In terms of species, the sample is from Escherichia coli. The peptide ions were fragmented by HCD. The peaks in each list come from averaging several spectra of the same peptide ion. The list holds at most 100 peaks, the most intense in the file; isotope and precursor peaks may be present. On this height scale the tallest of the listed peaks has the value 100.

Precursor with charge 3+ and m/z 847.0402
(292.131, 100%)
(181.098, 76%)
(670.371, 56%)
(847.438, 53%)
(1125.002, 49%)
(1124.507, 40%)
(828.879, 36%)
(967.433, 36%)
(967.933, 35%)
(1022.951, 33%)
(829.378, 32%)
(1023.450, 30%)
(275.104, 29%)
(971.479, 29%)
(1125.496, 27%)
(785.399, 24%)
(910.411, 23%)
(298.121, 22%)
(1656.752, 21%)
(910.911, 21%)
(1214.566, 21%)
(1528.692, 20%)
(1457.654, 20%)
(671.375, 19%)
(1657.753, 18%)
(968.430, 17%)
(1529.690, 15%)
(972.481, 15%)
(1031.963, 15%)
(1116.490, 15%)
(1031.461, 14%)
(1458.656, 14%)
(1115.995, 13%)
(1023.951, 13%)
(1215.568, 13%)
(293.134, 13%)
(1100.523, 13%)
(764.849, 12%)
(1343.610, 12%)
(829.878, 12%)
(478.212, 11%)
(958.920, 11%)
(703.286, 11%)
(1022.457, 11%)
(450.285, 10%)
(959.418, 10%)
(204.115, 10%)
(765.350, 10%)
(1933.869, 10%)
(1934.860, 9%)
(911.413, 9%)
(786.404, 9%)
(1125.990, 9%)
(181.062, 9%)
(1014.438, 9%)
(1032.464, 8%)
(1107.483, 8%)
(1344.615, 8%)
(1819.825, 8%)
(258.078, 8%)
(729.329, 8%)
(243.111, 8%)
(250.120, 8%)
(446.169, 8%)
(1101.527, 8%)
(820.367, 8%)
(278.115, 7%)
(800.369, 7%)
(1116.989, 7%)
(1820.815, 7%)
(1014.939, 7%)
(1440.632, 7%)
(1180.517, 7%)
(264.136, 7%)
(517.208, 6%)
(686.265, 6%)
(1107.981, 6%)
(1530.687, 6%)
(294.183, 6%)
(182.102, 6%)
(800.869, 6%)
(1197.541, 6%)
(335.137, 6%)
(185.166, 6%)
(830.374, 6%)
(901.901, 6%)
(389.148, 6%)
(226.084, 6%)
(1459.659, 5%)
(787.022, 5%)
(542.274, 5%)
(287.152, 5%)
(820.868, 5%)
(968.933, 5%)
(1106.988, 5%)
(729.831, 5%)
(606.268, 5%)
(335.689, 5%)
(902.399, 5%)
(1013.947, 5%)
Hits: {"YQWQNYGAANENEWDGYRFK": "99%"}
Calculated mass: 2538.0989 Da
Share of listed intensity explained: 81%
Bond coverage: 16 of 19
Source protein: Nucleoside-specific channel-forming protein Tsx (tsx, P0A927)
Location: 169-188
Order not shown by the fragments: Y1-Q2, G16-Y17, F19-K20
Fragment assignments:
* 243.111 = QN internal
* 250.120 = NY-CO internal
* 264.136 = a2
* 275.104 = b2-NH3
* 278.115 = NY internal
* 292.131 = b2
* 293.134 = b2 isotope
* 294.183 = y2
* 335.137 = NYG internal
* 335.689 = y5++
* 450.285 = y3
* 478.212 = b3
* 606.268 = b4
* 670.371 = y5
* 671.375 = y5 isotope
* 703.286 = b5-NH3
* 729.329 = y11++
* 729.831 = y11++ isotope
* 764.849 = y12++
* 765.350 = y12++ isotope
* 785.399 = y6
* 786.404 = y6 isotope
* 800.369 = y13++
* 800.869 = y13++ isotope
* 820.367 = y14-NH3++
* 820.868 = y14-NH3++ isotope
* 828.879 = y14++
* 829.378 = y14++ isotope
* 829.878 = y14++ 2nd isotope
* 830.374 = y14++ 3rd isotope
* 901.901 = y15-NH3++
* 902.399 = y15-NH3++ isotope
* 910.411 = y15++
* 910.911 = y15++ isotope
* 911.413 = y15++ 2nd isotope
* 958.920 = y16-NH3++
* 959.418 = y16-NH3++ isotope
* 967.433 = y16++
* 967.933 = y16++ isotope
* 968.430 = y16++ 2nd isotope
* 968.933 = y16++ 3rd isotope
* 971.479 = y7
* 972.481 = y7 isotope
* 1022.457 = y17-H2O++
* 1022.951 = y17-NH3++
* 1023.450 = y17-NH3++ isotope
* 1023.951 = y17-NH3++ 2nd isotope
* 1031.461 = y17++
* 1031.963 = y17++ isotope
* 1032.464 = y17++ 2nd isotope
* 1100.523 = y8
* 1101.527 = y8 isotope
* 1115.995 = y18-NH3++
* 1116.490 = y18-NH3++ isotope
* 1116.989 = y18-NH3++ 2nd isotope
* 1124.507 = y18++
* 1125.002 = y18++ isotope
* 1125.496 = y18++ 2nd isotope
* 1125.990 = y18++ 3rd isotope
* 1197.541 = y9-NH3
* 1214.566 = y9
* 1215.568 = y9 isotope
* 1343.610 = y10
* 1344.615 = y10 isotope
* 1440.632 = y11-NH3
* 1457.654 = y11
* 1458.656 = y11 isotope
* 1459.659 = y11 2nd isotope
* 1528.692 = y12
* 1529.690 = y12 isotope
* 1530.687 = y12 2nd isotope
* 1656.752 = y14
* 1657.753 = y14 isotope
* 1819.825 = y15
* 1820.815 = y15 isotope
* 1933.869 = y16
* 1934.860 = y16 isotope